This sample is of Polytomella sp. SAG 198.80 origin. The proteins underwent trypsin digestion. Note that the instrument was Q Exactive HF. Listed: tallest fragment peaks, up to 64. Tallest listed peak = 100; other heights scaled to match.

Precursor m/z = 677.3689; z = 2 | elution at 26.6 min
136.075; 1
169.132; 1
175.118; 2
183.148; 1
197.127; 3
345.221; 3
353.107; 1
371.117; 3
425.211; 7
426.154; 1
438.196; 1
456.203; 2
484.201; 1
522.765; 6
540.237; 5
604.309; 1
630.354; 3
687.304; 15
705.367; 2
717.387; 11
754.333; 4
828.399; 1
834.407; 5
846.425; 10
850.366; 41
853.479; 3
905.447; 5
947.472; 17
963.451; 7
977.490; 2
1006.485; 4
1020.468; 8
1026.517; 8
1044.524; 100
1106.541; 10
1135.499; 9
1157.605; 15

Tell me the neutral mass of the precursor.
Take the m/z, subtract 1.00728, multiply what remains by 2, and you get 1352.723 Da.

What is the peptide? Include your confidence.
VPIPTESGLDAVR (almost certain)

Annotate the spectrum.
a2 = 169.132, y1 = 175.118, b2 = 197.127, y3 = 345.221, y10^2 = 522.765, y6 = 630.354, y7 = 717.387, y8 = 846.425, y9 = 947.472, y10-H2O = 1026.517, y10 = 1044.524, y11 = 1157.605
Probable second peptide in the scan: TFTTAETMLNAR, charge 2, m/z 678.33; its peaks: y6 = 705.367, y7 = 834.407, y8 = 905.447, y9 = 1006.485